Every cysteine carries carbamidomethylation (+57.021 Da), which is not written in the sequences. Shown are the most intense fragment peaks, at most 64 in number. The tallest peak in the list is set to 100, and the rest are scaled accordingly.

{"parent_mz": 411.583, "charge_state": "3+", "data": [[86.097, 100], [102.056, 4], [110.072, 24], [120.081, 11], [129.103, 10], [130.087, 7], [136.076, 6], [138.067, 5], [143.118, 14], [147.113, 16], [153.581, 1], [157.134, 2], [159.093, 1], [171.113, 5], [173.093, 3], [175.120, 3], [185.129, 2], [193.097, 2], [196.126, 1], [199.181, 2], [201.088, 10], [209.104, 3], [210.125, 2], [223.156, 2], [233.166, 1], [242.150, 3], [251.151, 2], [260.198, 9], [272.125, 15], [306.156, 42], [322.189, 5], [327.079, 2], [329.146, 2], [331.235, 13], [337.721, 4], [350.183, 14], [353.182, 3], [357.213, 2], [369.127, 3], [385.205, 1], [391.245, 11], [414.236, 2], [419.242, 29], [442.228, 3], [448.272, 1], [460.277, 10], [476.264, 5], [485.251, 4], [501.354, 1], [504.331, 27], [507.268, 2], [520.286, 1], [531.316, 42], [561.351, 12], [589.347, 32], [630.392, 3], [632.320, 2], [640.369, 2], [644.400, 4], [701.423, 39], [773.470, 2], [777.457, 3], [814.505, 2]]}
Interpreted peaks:
147.113,y1+
260.198,y2+
331.235,y3+
460.277,y4+
531.316,y5+
644.400,y6+
701.423,y7+
814.505,y8+
306.156,b3+
153.581,b3++
419.242,b4+
210.125,b4++
589.347,b6+
773.470,b8+
129.103,y1-H2O+
130.087,y1-NH3+
391.245,a4+
561.351,a6+
143.118,internal IG-CO
157.134,internal IA-CO
171.113,internal IG
173.093,internal AE-CO
185.129,internal IA
201.088,internal AE
209.104,internal AH
223.156,internal HL-CO
242.150,internal GIA
251.151,internal HL
272.125,internal AEA
322.189,internal AHL
86.097,immonium L/I
102.056,immonium E
110.072,immonium H
Proposed peptides:
- PAHLIGIAEALK - 0.99
Mods: none; Molecular formula: C57H97N15O15; Calculated monoisotopic mass: 1231.7289 Da; Matched intensity: 80%; Bond coverage: 9 of 11; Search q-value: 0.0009; Source protein: Acetate kinase (ackA, A0ABD0BSG2); Protein's organism: Enterobacter cloacae; Measured neutral mass: 1231.727 Da; Cleavage: one end was not made by the enzyme; Residues whose order the peaks leave open: P1-H3

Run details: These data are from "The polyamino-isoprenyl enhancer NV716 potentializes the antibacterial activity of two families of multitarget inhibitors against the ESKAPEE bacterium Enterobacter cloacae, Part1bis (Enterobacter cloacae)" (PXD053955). The sample comes from Enterobacter cloacae. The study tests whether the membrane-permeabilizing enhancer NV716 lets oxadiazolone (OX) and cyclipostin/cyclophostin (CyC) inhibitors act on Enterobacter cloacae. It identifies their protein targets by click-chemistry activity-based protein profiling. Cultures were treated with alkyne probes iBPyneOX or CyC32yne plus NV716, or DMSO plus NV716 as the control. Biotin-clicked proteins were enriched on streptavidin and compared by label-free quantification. Cells treated overnight with probe plus NV716 were bead-lysed, clicked to desthiobiotin-PEG3-azide and enriched on streptavidin. Proteins ran briefly into a NuPAGE gel and were trypsin digested. LC-MS/MS ran on a Q Exactive Plus with HCD, label-free quantification. Sample conditions: strain: ATCC 23355; material: cell lysate; extract: streptavidin enrichment of click-labelled proteins. Digestion: trypsin. Acquired on Q Exactive Plus. Where isotope peaks gave a fragment's charge, it was converted to its singly charged m/z.